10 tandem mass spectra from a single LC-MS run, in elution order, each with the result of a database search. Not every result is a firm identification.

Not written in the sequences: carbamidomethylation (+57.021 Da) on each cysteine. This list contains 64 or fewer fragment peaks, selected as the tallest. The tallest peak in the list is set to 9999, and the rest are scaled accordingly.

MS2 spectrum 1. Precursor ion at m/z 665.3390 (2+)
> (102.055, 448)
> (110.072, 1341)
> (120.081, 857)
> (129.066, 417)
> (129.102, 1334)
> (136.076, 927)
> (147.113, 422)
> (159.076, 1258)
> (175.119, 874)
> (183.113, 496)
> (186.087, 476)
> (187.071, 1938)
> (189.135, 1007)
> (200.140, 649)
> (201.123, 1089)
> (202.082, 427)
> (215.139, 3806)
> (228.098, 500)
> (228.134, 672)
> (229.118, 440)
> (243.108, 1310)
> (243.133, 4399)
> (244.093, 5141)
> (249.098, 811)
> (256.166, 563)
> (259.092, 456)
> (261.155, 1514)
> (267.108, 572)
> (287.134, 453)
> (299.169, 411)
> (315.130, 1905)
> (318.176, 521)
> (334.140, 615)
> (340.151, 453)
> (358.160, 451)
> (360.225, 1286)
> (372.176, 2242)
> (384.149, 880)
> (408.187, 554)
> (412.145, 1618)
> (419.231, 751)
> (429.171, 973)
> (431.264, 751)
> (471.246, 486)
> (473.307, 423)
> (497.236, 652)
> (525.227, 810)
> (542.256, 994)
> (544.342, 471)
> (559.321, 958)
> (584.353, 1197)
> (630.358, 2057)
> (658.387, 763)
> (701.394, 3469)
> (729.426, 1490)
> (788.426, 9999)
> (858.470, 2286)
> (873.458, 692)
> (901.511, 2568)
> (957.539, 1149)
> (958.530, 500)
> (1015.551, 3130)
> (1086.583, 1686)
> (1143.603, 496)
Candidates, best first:
* DAGANLSAAQLE[Methyl]R [fair]
* DAGANLSAAQLER[Methyl] [speculative]
The site of the modification is ambiguous.
Protein match: Troponin T (PSYICH_LOCUS3557, A0A9P0CMD6)
Matched peaks for the leading candidate: 129.066: int. AG | 159.076: a2 | 175.119: y1 | 183.113: int. LS-H2O | 186.087: int. AN | 187.071: b2 | 200.140: int. NL-CO | 201.123: int. LS | 228.134: int. NL | 243.108: int. GAN | 244.093: b3 | 287.134: a4 | 299.169: int. ANL | 315.130: b4 | 318.176: y2 | 412.145: b5-NH3 | 429.171: b5 | 431.264: y3 | 525.227: b6-NH3 | 542.256: b6 | 559.321: y4 | 630.358: y5 | 701.394: y6 | 788.426: y7 | 901.511: y8 | 1015.551: y9 | 1086.583: y10 | 1143.603: y11

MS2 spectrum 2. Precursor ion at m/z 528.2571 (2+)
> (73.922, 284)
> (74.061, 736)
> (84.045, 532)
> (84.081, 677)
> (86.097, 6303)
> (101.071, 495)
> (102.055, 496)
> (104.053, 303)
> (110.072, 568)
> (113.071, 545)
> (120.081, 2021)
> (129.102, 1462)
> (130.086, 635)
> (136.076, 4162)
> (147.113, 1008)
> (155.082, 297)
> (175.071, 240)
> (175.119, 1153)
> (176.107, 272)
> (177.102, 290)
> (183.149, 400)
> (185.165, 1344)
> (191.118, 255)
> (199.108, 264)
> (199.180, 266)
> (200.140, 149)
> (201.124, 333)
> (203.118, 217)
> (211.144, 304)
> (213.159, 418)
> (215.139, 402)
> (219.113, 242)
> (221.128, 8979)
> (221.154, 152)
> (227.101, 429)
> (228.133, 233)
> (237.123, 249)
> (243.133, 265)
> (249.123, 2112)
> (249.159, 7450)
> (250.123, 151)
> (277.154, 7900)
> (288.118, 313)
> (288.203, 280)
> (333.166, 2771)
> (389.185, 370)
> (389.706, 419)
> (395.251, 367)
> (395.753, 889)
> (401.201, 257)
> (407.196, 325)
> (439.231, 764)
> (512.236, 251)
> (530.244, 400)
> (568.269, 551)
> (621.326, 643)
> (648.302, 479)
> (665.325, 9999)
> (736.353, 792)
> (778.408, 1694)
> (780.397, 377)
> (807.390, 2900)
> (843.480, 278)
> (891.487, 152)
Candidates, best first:
* TFADTLEMK [fair]
Matched peaks: 74.061: a1 | 84.045: Imm-E-H2O | 84.081: Imm-K-NH3 | 86.097: Imm-L/I | 102.055: Imm-E | 104.053: Imm-M | 120.081: Imm-F | 129.102: y1-H2O | 130.086: y1-NH3 | 147.113: y1 | 221.128: a2 | 249.123: b2 | 288.118: int. ADT | 389.185: y3-H2O | 401.201: int. ADTL | 407.196: y3 | 621.326: y5 | 736.353: y6 | 807.390: y7

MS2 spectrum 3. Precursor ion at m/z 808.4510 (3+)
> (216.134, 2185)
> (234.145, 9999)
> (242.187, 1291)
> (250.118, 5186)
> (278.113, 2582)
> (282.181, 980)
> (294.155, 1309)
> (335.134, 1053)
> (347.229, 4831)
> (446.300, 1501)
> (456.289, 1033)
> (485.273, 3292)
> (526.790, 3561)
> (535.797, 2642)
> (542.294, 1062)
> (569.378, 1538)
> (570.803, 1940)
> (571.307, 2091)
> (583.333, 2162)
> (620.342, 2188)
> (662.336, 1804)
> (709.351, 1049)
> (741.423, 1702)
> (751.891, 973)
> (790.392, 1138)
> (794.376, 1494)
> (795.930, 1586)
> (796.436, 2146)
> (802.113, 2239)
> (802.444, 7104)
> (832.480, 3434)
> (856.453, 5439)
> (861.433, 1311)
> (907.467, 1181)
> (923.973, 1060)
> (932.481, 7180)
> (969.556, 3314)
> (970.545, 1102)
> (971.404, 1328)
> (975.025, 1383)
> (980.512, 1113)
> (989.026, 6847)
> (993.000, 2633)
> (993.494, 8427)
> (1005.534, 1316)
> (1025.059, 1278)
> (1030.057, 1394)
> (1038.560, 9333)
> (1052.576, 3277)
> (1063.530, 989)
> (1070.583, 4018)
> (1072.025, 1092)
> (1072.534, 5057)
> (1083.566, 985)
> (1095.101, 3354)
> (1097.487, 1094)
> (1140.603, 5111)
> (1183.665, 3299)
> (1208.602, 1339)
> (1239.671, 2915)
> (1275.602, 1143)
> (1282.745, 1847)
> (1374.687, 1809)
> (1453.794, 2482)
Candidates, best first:
* RVTVIGDDITIVGNHGSEIVISK with an M+1 precursor [firm]
Bond coverage: 15 of 22
Protein match: Uncharacterized protein (PSYICH_LOCUS1579, A0A9P0CEA1)
Matched peaks: 216.134: y2-H2O | 234.145: y2 | 347.229: y3 | 446.300: y4 | 456.289: b4 | 485.273: b9²⁺ | 526.790: b10-H2O²⁺ | 535.797: b10²⁺ | 542.294: y10²⁺ | 569.378: b5 | 570.803: y11²⁺ | 571.307: y11²⁺ iso1 | 583.333: b11-H2O²⁺ | 620.342: y12²⁺ | 741.423: b7 | 795.930: b15²⁺ | 796.436: b15²⁺ iso1 | 802.113: precursor-H2O³⁺ | 802.444: precursor-NH3³⁺ | 832.480: y8 | 856.453: b8 | 923.973: b18-NH3²⁺ | 932.481: b18²⁺ | 975.025: y19-H2O²⁺ | 980.512: b19-NH3²⁺ | 989.026: b19²⁺ | 1025.059: y20-NH3²⁺ | 1030.057: b20-NH3²⁺ | 1038.560: b20²⁺ | 1052.576: b10-H2O | 1070.583: b10 | 1083.566: y10 | 1095.101: b21²⁺ | 1140.603: y11 | 1183.665: b11 | 1239.671: y12 | 1282.745: b12 | 1453.794: b14

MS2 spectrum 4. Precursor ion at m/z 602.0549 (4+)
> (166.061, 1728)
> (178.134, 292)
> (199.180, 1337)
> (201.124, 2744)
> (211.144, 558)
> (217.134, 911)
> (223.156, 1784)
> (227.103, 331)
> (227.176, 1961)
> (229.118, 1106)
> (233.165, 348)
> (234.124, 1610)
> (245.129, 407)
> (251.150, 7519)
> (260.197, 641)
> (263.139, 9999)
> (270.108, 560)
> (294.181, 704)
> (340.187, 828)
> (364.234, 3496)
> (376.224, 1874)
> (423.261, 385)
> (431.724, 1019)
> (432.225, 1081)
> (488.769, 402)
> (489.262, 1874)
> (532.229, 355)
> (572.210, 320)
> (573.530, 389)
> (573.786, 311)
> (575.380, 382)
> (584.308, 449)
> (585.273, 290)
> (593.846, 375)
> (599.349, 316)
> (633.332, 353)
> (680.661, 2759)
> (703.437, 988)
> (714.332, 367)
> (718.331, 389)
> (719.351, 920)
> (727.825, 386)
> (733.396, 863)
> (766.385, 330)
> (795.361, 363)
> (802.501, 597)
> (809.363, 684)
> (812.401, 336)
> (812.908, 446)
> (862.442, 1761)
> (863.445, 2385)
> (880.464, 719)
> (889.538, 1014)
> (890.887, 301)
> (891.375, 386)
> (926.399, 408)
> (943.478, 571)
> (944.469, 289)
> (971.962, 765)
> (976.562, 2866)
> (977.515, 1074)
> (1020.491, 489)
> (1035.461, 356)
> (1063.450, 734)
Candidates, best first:
* IHIPGDFSVHADHPFFYYIK with an M+2 precursor [firm]
Bond coverage: 11 of 19
Protein match: Serpin domain-containing protein (PSYICH_LOCUS9329, A0A9P0CR92)
Matched peaks: 223.156: a2 | 251.150: b2 | 260.197: y2 | 270.108: int. PGD | 364.234: b3 | 423.261: y3 | 432.225: y6-NH3²⁺ | 489.262: y7²⁺ | 633.332: b6 | 680.661: y17³⁺ | 719.351: y11²⁺ | 733.396: y5 | 812.401: y13²⁺ | 812.908: y13²⁺ iso1 | 863.445: y6-NH3 | 880.464: y6 | 971.962: y16²⁺ | 977.515: y7 | 1020.491: y17²⁺

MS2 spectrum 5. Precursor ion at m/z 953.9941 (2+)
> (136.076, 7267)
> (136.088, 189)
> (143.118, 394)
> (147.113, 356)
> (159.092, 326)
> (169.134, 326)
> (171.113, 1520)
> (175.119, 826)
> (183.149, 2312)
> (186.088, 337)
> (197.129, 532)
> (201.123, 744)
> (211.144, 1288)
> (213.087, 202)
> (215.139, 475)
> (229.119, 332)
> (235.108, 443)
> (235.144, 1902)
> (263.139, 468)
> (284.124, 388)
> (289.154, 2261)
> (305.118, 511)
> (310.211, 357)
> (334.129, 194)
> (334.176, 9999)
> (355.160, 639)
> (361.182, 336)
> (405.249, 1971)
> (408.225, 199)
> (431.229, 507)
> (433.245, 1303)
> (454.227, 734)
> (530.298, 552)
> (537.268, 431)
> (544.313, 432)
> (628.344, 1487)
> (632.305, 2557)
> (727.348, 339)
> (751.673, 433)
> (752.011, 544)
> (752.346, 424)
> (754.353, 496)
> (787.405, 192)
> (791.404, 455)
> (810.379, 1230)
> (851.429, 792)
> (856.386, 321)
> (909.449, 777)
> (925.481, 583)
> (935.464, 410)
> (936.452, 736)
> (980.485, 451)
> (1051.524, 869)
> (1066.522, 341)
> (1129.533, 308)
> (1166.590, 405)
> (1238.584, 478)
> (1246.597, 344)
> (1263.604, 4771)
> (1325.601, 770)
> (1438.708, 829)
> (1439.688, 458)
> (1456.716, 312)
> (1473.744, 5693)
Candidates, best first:
* VAYVPIPDAAVCIENFK with an M+1 precursor [firm]
Bond coverage: 12 of 16
Protein match: Uncharacterized protein (PSYICH_LOCUS7294, A0A9P0CSV4)
Matched peaks: 136.076: Imm-Y | 143.118: a2 | 147.113: y1 | 169.134: int. VP-CO | 171.113: b2 | 183.149: int. PI-CO | 197.129: int. VP | 211.144: int. PI | 213.087: int. PD | 235.108: int. AY | 235.144: int. YV-CO | 263.139: int. YV | 284.124: int. PDA | 310.211: int. VPI | 334.176: b3 | 355.160: int. PDAA | 405.249: a4 | 408.225: y3 | 431.229: int. AYVP | 433.245: b4 | 454.227: int. PDAAV | 530.298: b5 | 537.268: y4 | 632.305: y11²⁺ | 810.379: y6 | 909.449: y7 | 980.485: y8 | 1051.524: y9 | 1263.604: y11 | 1456.716: y13-NH3 | 1473.744: y13

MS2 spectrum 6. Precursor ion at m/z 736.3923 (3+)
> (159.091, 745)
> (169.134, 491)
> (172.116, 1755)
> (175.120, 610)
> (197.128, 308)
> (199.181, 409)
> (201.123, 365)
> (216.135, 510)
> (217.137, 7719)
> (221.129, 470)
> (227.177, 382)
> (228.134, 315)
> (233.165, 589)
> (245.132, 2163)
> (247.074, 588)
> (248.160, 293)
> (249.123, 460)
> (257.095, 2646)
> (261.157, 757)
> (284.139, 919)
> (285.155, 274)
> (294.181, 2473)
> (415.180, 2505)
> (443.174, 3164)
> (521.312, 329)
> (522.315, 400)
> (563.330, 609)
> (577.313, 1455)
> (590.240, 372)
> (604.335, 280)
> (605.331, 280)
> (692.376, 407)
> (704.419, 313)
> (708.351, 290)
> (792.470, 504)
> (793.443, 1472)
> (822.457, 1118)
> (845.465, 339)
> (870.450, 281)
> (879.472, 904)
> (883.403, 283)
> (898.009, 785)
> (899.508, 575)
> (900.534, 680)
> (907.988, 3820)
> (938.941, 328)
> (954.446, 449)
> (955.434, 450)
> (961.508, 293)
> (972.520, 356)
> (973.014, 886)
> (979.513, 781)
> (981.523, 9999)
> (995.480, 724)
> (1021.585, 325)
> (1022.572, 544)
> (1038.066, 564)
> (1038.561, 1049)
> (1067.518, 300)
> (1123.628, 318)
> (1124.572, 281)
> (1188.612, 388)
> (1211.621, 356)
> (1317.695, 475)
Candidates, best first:
* MIFGNGLRPQIWTEFIQR with an M+1 precursor [firm]
Bond coverage: 9 of 17
Protein match: long-chain-fatty-acid--CoA ligase (PSYICH_LOCUS8477, A0A9P0D1U8)
Matched peaks: 159.091: Imm-W | 175.120: y1 | 217.137: a2 | 245.132: b2 | 285.155: int. NGL | 563.330: y4 | 605.331: b11-H2O²⁺ | 692.376: y5 | 822.457: y13²⁺ | 879.472: y14²⁺ | 907.988: y15²⁺ | 972.520: y16-H2O²⁺ | 973.014: y16-NH3²⁺ | 981.523: y16²⁺ | 1038.066: y17²⁺ | 1038.561: y17²⁺ iso1 | 1317.695: y10

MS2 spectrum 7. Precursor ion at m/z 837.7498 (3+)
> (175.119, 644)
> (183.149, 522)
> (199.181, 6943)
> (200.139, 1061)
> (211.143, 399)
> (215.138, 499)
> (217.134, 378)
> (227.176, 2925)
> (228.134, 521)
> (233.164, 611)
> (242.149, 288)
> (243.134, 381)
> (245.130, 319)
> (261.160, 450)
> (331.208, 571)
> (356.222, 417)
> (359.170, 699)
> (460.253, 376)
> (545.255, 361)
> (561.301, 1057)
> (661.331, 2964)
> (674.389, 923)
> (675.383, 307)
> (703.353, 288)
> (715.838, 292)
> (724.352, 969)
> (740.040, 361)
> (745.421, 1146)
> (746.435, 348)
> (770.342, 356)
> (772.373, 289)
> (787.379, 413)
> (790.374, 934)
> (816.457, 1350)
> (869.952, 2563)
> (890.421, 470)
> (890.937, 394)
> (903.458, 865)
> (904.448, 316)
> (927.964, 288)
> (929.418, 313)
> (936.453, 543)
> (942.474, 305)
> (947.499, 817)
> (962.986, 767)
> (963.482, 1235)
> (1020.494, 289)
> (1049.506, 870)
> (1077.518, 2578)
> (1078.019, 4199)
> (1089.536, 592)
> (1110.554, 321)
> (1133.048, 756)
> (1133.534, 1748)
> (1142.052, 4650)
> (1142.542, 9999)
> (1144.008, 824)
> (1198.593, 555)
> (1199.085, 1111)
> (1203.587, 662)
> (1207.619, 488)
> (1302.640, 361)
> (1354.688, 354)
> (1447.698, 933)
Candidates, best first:
* IIEGGDADIRDFPYMAALTEVGR with an M+2 precursor [firm]
Bond coverage: 17 of 22
Protein match: Peptidase S1 domain-containing protein (PSYICH_LOCUS14576, A0A9P0GLD4)
Matched peaks: 175.119: y1 | 199.181: a2 | 215.138: int. LT | 217.134: int. FP-CO | 227.176: b2 | 243.134: int. IE | 245.130: int. FP | 331.208: y3 | 356.222: b3 | 460.253: y4 | 561.301: y5 | 674.389: y6 | 745.421: y7 | 816.457: y8 | 869.952: y15²⁺ | 947.499: y9 | 962.986: y17²⁺ | 963.482: y17²⁺ iso1 | 1020.494: y18²⁺ | 1077.518: y20²⁺ | 1078.019: y20²⁺ iso1 | 1110.554: y10 | 1133.048: y21-H2O²⁺ | 1133.534: y21-NH3²⁺ | 1142.052: y21²⁺ | 1198.593: y22²⁺ | 1199.085: y22²⁺ iso1 | 1207.619: y11 | 1302.640: b12 | 1354.688: y12

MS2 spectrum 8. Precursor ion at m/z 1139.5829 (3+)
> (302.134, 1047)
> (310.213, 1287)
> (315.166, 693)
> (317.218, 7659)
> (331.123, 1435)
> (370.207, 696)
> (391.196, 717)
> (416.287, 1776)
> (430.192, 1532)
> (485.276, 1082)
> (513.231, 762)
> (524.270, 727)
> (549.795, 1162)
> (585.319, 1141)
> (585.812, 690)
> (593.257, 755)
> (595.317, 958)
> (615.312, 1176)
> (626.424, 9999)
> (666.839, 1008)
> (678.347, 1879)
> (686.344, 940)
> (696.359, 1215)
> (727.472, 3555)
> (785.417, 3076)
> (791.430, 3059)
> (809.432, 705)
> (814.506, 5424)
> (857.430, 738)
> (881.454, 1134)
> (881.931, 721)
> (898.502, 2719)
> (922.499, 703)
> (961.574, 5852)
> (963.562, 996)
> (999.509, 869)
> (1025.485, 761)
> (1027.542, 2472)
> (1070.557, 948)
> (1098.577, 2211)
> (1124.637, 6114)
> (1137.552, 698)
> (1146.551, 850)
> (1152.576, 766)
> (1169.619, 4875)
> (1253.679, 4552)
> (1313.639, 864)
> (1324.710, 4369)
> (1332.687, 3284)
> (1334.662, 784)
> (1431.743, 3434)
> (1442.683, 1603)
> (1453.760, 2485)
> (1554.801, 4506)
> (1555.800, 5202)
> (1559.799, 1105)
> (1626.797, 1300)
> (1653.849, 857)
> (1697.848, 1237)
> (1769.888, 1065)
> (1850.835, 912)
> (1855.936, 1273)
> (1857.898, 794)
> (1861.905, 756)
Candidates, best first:
* GLKGESNVIEAAYVQSDVTEAEYFSTPLVLGK with an M+2 precursor [good]
* GLKGESNVIEAAYVQ[Deamidated]SDVTEAEYFSTPLVLGK with an M+1 precursor [speculative]
The extra dalton could be deamidation or an isotope peak.
Bond coverage: 21 of 31
Protein match: Malate dehydrogenase, mitochondrial (PSYICH_LOCUS1346, A0A9P0CJV0)
Matched peaks for the leading candidate: 302.134: int. SDV | 310.213: int. PLV | 315.166: int. KGE | 317.218: y3 | 331.123: int. ESN | 391.196: int. YVQ | 416.287: y4 | 430.192: int. ESNV | 485.276: b5 | 549.795: b11²⁺ | 585.319: b12²⁺ | 626.424: y6 | 666.839: b13²⁺ | 686.344: b7 | 727.472: y7 | 785.417: b8 | 814.506: y8 | 898.502: b9 | 961.574: y9 | 1027.542: b10 | 1098.577: b11 | 1124.637: y10 | 1137.552: b22-NH3²⁺ | 1169.619: b12 | 1253.679: y11 | 1324.710: y12 | 1332.687: b13 | 1431.743: b14 | 1453.760: y13 | 1554.801: y14 | 1555.800: y14 iso1 | 1559.799: b15 | 1855.936: y17

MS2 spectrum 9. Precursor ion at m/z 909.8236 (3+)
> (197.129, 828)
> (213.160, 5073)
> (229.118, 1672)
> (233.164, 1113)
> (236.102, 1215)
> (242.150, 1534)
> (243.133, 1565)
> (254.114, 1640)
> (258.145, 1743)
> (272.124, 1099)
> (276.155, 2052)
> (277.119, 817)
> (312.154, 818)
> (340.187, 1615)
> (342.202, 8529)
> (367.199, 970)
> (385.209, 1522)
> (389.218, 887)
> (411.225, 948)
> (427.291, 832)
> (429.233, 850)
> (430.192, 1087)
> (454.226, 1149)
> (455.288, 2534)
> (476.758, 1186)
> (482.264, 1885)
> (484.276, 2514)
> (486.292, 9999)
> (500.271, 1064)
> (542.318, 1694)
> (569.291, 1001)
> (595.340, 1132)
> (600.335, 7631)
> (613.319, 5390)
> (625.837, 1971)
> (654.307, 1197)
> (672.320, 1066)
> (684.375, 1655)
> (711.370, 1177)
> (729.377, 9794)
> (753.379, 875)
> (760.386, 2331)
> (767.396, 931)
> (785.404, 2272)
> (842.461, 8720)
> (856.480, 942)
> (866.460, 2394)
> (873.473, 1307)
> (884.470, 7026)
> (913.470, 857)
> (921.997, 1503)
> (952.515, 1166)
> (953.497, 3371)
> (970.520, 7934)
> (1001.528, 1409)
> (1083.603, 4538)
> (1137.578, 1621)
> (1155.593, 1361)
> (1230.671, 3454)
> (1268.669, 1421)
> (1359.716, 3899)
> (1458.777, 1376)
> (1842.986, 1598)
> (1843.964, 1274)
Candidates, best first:
* VIEISAN[Deamidated]GVPSSLVEFLQIENPLEK with an M+1 precursor [good]
Bond coverage: 18 of 24
Protein match: Fumarylacetoacetase-like C-terminal domain-containing protein (PSYICH_LOCUS242, A0A9P0CI36)
Matched peaks: 197.129: int. VP | 213.160: b2 | 229.118: int. VE | 242.150: int. LQ | 243.133: int. IE | 258.145: y2-H2O | 272.124: int. N[Deamidated]GV | 276.155: y2 | 277.119: int. EF | 340.187: int. PLE | 342.202: b3 | 385.209: int. PSSL | 389.218: int. FLQ | 427.291: a4 | 429.233: int. SLVE | 454.226: int. IENP | 455.288: b4 | 476.758: y8-H2O²⁺ | 484.276: int. LQIE | 486.292: y4 | 542.318: b5 | 595.340: b6-H2O | 600.335: y5 | 613.319: int. PSSLVE | 711.370: y6-H2O | 729.377: y6 | 767.396: b8-H2O | 785.404: b8 | 842.461: y7 | 856.480: a9 | 866.460: b9-H2O | 873.473: y15²⁺ | 884.470: b9 | 921.997: y16²⁺ | 952.515: y8-H2O | 953.497: y8-NH3 | 970.520: y8 | 1083.603: y9 | 1137.578: b12-H2O | 1155.593: b12 | 1230.671: y10 | 1268.669: b13 | 1359.716: y11 | 1458.777: y12 | 1842.986: y16

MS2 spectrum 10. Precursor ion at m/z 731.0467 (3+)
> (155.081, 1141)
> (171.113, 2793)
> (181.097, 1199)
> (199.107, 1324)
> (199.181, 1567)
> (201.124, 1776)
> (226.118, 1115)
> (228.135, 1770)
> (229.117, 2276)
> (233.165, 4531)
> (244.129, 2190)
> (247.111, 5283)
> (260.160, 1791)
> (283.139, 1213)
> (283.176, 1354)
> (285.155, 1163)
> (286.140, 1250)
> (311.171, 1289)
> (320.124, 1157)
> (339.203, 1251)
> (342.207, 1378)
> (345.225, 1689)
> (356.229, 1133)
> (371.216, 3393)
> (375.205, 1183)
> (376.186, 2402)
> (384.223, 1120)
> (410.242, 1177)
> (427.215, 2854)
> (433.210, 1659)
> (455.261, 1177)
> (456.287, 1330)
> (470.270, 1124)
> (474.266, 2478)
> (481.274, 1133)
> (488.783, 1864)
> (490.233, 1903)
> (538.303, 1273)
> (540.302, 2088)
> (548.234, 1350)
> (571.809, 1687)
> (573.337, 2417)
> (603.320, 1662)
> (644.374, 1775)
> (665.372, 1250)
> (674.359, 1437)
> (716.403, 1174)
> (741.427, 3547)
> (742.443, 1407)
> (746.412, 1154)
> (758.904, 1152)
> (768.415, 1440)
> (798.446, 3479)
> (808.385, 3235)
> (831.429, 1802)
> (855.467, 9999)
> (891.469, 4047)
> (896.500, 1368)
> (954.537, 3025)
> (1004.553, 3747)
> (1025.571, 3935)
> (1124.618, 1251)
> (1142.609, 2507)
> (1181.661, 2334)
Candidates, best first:
* FIDFGLDLQPTIDLIDKPM [firm]
Bond coverage: 9 of 18
Protein match: Myosin heavy chain, non-muscle (PSYICH_LOCUS2261, A0A9P0CKH4)
Matched peaks: 233.165: a2 | 247.111: y2 | 286.140: int. GLD | 320.124: int. DFG | 339.203: int. LQP | 375.205: y3 | 376.186: b3 | 427.215: int. PTID | 433.210: int. IDFG | 490.233: y4 | 540.302: int. PTIDL | 571.809: y10²⁺ | 603.320: y5 | 716.403: y6 | 808.385: b7 | 831.429: y7 | 1124.618: y10-H2O | 1142.609: y10

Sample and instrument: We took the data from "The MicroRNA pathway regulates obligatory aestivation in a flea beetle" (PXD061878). Taxon: Psylliodes chrysocephalus. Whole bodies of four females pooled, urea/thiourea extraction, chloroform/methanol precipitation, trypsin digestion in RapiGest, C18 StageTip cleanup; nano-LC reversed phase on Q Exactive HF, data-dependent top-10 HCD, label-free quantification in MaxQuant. Sample details: material: whole body, adult females (pool of 4). Cleaved with trypsin. Fragmented by HCD.